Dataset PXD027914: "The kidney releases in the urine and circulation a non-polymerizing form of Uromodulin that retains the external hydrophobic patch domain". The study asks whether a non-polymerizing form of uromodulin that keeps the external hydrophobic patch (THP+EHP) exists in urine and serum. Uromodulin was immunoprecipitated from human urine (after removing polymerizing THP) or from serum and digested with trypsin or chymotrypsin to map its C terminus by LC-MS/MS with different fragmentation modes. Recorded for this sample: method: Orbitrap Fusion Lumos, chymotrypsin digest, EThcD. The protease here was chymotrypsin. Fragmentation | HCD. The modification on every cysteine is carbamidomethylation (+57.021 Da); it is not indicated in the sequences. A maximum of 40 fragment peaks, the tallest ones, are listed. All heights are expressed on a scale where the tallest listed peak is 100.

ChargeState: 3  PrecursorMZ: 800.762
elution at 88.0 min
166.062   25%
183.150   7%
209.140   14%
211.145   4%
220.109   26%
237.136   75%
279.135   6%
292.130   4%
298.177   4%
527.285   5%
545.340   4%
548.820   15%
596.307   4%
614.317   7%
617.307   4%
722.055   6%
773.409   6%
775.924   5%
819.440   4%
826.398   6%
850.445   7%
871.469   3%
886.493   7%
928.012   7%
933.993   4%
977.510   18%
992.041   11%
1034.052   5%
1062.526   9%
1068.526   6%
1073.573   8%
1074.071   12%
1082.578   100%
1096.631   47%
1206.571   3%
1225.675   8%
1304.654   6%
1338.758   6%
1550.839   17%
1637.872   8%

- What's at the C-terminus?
  Tyrosine [Y].

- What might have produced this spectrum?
  VHPISTQSPDLEPILRHGIQY
Reliability: 99%

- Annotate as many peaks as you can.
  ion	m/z
int. PI-CO	183.150
a2	209.140
int. PI	211.145
b2	237.136
y2-H2O	292.130
int. PIS	298.177
int. PISTQ	527.285
y9++	548.820
int. PISTQS	614.317
y5	617.307
y19+++	722.055
y6	773.409
y13++	775.924
y14++	819.440
b8	850.445
y7	886.493
y16++	933.993
y17++	977.510
y18++	1034.052
b10	1062.526
y19-H2O++	1073.573
y19-NH3++	1074.071
y19++	1082.578
y9	1096.631
y10	1225.675
b12	1304.654
y11	1338.758
y13	1550.839
y14	1637.872